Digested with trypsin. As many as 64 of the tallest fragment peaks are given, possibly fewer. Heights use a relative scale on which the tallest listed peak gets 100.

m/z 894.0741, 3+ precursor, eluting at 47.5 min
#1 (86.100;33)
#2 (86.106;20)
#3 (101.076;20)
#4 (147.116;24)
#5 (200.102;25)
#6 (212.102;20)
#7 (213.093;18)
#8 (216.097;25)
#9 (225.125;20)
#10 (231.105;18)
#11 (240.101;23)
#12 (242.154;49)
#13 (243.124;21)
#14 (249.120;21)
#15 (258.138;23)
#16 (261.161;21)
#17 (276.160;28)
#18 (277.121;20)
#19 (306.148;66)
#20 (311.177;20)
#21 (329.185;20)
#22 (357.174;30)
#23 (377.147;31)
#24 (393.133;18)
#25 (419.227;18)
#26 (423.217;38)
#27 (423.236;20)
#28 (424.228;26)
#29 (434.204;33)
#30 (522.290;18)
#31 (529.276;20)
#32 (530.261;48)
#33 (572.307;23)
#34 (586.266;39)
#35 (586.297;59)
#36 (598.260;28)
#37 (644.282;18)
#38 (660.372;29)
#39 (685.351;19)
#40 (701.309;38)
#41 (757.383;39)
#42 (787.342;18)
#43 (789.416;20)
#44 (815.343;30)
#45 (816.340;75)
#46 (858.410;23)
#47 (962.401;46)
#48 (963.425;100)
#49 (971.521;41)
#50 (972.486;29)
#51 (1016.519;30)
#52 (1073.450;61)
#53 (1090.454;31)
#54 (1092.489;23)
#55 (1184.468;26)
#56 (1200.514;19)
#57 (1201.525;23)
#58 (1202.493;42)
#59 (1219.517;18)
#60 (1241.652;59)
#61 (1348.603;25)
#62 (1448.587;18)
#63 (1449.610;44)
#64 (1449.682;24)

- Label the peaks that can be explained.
  * 276.16 = y2
* 423.22 = y3
* 586.30 = y4
* 701.31 = y5
* 816.34 = y6
* 963.43 = y7
* 1219.52 = y9
* 1449.61 = y11
* 242.15 = b2
* 329.19 = b3
* 660.37 = b6
* 789.42 = b7
* 1073.45 = y8-H2O
* 1201.53 = y9-H2O
* 1202.49 = y9-NH3
* 225.13 = b2-NH3
* 311.18 = b3-H2O
* 529.28 = b5-H2O
* 530.26 = b5-NH3
* 306.15 = SAF internal
* 419.23 = SAFL internal
* 434.20 = QSAF internal

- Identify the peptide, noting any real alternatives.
  LQSAFLENLSQTEQQFDDYFEK, almost certain, 99%